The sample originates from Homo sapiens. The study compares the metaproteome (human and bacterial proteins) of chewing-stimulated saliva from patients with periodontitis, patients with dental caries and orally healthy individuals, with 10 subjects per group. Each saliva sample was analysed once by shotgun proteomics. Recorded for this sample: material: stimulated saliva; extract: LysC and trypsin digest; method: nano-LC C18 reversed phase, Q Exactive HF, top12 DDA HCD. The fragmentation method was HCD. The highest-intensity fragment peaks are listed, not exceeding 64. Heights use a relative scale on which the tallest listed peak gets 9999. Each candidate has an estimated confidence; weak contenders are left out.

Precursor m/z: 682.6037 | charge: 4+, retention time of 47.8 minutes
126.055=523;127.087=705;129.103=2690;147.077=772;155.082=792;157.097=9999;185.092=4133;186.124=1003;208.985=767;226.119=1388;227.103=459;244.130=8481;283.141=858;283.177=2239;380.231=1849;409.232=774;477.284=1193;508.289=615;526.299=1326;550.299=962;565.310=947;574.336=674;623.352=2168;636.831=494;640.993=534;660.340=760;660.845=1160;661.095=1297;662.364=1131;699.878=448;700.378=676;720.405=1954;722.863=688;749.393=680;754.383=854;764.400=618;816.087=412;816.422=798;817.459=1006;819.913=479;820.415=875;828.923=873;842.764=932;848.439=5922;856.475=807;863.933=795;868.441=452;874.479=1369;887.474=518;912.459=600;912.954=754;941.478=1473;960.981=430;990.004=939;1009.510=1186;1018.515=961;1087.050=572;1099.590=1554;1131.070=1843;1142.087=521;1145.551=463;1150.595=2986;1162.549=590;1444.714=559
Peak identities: y1 +Q at 147.077, y2 +P at 244.130, y5 +PGK at 526.299, y6 +P at 623.352, y7 +P at 720.405, y8 +P at 817.459, y8++ at 409.232, y9 +G at 874.479, y11 +PQ at 1099.590, y11++ at 550.299, y14++ +GNK at 699.878, y15++ +E at 764.400, y16++ +Q[Deamidated] at 828.923, y18++ +PQ at 941.478, y19++ +P at 990.004, y19+++ at 660.340, y20++ +G at 1018.515, y22++ +PQ at 1131.070, y22+++ at 754.383, y24+++ +GK at 816.087, y25+++ +P at 848.439, y26++++ +P at 660.845, b2 +SP at 185.092, b8 at 749.393, y2-H2O at 226.119, y2-NH3 at 227.103, y16-H2O++ at 819.913, y16-NH3++ at 820.415, y20-H2O++ at 1009.510, a2 at 157.097, int. PG-CO at 127.087, int. PG at 155.082, int. GK at 186.124, int. PQG at 283.141, int. PGK at 283.177, int. PPGK at 380.231, int. PPGKP at 477.284, int. PGKPQ at 508.289, int. PGKPQG at 565.310, int. PPPPGK at 574.336, y26++++ 13C at 661.095, y14++ 13C at 700.378, y24+++ 13C at 816.422
Possible sequences:
1. SPPGKPQGPPQQ[Deamidated]EGNKPQGPPPPGKPQ (prob. 0.85)
2. SPPGKPQGPPQ[Deamidated]QEGNKPQGPPPPGKPQ (prob. 0.10)
Same sequence; the site is what is uncertain.
Modifications: deamidation on Q12
Calculated mass: 2726.3776 Da
Mass error: +3.0 ppm
Matched intensity: 80%
Source protein: Basic salivary proline-rich protein 4 (PRB4, P10163)